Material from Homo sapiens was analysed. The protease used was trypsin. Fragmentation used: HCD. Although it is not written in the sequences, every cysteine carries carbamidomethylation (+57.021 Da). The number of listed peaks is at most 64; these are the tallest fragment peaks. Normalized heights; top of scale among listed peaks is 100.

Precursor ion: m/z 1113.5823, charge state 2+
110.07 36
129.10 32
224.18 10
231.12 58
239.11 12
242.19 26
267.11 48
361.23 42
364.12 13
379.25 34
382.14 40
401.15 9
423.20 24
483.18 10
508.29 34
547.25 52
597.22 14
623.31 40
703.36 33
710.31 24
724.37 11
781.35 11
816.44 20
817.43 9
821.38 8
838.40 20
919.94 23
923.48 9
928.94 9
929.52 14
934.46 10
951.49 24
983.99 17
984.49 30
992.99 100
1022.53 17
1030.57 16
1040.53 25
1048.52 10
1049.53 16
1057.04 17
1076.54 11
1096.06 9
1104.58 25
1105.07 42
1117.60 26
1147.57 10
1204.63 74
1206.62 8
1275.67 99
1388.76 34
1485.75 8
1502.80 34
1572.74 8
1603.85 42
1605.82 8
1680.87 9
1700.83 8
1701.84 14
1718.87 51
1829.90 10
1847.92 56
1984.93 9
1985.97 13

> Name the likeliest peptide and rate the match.
#1 LKHEDTNLASSTIIRPGMDK, probability 0.90

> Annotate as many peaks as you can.
Imm-H 110.07, y(1)-H2O 129.10, b(2)-H2O 224.18, internal HE-CO 239.11, b(2) 242.19, internal HE 267.11, b(3)-H2O 361.23, internal HED-H2O 364.12, b(3) 379.25, internal HED 382.14, internal PGMD 401.15, internal HEDT 483.18, b(4) 508.29, y(5) 547.25, b(5) 623.31, y(6) 703.36, b(6) 724.37, y(7) 816.44, b(7)-NH3 821.38, b(7) 838.40, y(8) 929.52, b(8)-NH3 934.46, b(8) 951.49, y(18)-H2O²⁺ 983.99, y(18)-NH3²⁺ 984.49, y(18)²⁺ 992.99, b(9) 1022.53, y(9) 1030.57, b(19)²⁺ 1040.53, y(19)-NH3²⁺ 1048.52, y(19)²⁺ 1057.04, precursor-H2O²⁺ 1104.58, precursor-NH3²⁺ 1105.07, y(10) 1117.60, y(11) 1204.63, y(12) 1275.67, y(13) 1388.76, y(14) 1502.80, y(15) 1603.85, y(16)-NH3 1701.84, y(16) 1718.87, y(17)-H2O 1829.90, y(17) 1847.92

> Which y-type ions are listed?
y5, y6, y7, y8, y9, y10, y11, y12, y13, y14, y15, y16, y17, y18 and y19.